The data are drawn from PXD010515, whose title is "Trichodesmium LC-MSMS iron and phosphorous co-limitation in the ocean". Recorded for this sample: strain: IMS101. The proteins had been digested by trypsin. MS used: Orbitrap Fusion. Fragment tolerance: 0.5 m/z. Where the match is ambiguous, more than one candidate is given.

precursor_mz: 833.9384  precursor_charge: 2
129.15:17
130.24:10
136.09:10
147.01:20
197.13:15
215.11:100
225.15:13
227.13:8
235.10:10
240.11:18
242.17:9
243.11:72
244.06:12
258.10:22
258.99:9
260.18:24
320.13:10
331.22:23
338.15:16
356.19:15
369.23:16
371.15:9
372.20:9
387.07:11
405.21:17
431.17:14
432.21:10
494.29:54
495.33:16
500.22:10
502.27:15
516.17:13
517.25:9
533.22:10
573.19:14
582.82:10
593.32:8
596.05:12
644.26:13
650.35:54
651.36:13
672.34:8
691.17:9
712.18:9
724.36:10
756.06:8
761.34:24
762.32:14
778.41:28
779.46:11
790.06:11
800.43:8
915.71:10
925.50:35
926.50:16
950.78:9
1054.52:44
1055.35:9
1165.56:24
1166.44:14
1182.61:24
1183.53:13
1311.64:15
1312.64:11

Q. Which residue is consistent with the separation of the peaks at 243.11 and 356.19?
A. The spacing of 113.08 matches leucine or isoleucine (L/I), whose residue mass is 113.08.

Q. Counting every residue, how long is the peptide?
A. A total of 14 residues.

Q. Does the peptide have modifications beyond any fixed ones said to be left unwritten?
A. No reportable modification.

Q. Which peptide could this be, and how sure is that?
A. EILEQEFQGVYALK - firm

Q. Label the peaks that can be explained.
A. 129.15: y1-H2O | 136.09: Y immonium | 147.01: y1 | 215.11: a2 | 225.15: b2-H2O | 242.17: y2-H2O | 243.11: b2 | 260.18: y2 | 331.22: y3 | 338.15: b3-H2O | 356.19: b3 | 494.29: y4 | 495.33: y4 M+1 | 593.32: y5 | 650.35: y6 | 651.36: y6 M+1 | 724.36: b6-H2O | 778.41: y7 | 779.46: y7 M+1 | 925.50: y8 | 926.50: y8 M+1 | 1054.52: y9 | 1055.35: y9 M+1 | 1165.56: y10-NH3 | 1166.44: y10-NH3 M+1 | 1182.61: y10 | 1183.53: y10 M+1 | 1311.64: y11 | 1312.64: y11 M+1

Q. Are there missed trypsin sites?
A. Count: 0.